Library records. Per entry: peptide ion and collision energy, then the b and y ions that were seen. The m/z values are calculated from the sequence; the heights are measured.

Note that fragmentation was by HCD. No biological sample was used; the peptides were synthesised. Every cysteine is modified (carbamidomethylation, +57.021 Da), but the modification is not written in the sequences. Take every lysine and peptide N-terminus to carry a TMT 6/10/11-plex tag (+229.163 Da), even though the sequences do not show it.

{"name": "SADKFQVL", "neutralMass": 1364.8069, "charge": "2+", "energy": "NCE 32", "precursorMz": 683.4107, "peakList": {"231.170": [4, "y2"], "317.202": [8, "b1"], "359.229": [1, "y3"], "388.239": [4, "b2"], "430.766": [11, "b4++"], "503.266": [38, "b3"], "504.300": [16, "b5++"], "568.329": [100, "b6++"], "617.863": [75, "b7++"], "860.524": [1, "b4"], "863.555": [16, "y5"], "1007.593": [2, "b5"], "1049.619": [4, "y7"]}}

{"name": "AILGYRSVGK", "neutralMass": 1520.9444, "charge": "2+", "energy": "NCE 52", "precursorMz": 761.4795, "peakList": {"301.207": [100, "b1"], "376.276": [8, "y1"], "414.291": [50, "b2"], "433.297": [10, "y2"], "527.375": [16, "b3"], "532.366": [3, "y3"], "584.397": [17, "b4"], "619.398": [4, "y4"], "747.460": [5, "b5"], "903.561": [2, "b6"]}}

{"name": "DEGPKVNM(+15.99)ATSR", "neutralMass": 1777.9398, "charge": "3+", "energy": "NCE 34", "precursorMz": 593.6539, "peakList": {"175.119": [100, "y1"], "262.151": [30, "y2"], "345.197": [78, "b1"], "363.199": [14, "y3"], "434.236": [32, "y4"], "474.240": [73, "b2"], "493.290": [97, "b5++"], "531.261": [35, "b3"], "542.824": [76, "b6++"], "599.845": [89, "b7++"], "653.361": [19, "y10++"], "673.363": [22, "b8++"], "708.881": [16, "b9++"], "717.882": [22, "y11++"], "759.405": [11, "b10++"], "802.921": [27, "b11++"]}}

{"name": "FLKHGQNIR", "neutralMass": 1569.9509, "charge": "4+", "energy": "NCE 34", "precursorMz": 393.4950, "peakList": {"175.119": [21, "y1"], "288.203": [5, "y2"], "328.885": [6, "b4+++"], "347.892": [3, "b5+++"], "361.219": [2, "y7+++"], "362.696": [6, "y6++"], "377.239": [11, "b1"], "390.578": [6, "b6+++"], "398.914": [2, "y8+++"], "402.246": [19, "y3"], "424.294": [100, "b3++"], "428.592": [6, "b7+++"], "490.323": [6, "b2"], "492.823": [14, "b4++"], "521.334": [8, "b5++"], "530.305": [8, "y4"], "541.325": [3, "y7++"], "587.326": [30, "y5"], "597.867": [1, "y8++"], "642.385": [2, "b7++"], "724.385": [3, "y6"]}}

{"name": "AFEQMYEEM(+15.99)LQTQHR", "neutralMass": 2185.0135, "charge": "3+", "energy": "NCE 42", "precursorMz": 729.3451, "peakList": {"175.119": [42, "y1"], "301.207": [31, "b1"], "312.178": [16, "y2"], "440.236": [11, "y3"], "448.276": [39, "b2"], "541.284": [25, "y4"], "577.318": [67, "b3"], "669.343": [20, "y5"], "705.377": [100, "b4"], "782.427": [17, "y6"], "836.417": [42, "b5"], "929.462": [1, "y7"], "999.481": [7, "b6"], "1128.523": [5, "b7"], "1257.566": [2, "b8"]}}

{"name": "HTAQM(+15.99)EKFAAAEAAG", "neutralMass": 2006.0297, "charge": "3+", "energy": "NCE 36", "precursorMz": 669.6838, "peakList": {"147.076": [67, "y2"], "218.114": [15, "y3"], "234.642": [11, "b2++"], "270.161": [15, "b3++"], "334.190": [100, "b4++"], "367.229": [48, "b1"], "407.708": [70, "b5++"], "468.277": [48, "b2"], "472.229": [59, "b6++"], "539.314": [93, "b3"], "597.322": [7, "y10++"], "650.858": [78, "b7++"], "667.372": [41, "b4"], "724.392": [48, "b8++"], "759.911": [74, "b9++"], "795.429": [89, "b10++"], "830.948": [67, "b11++"], "895.469": [70, "b12++"], "930.988": [22, "b13++"]}}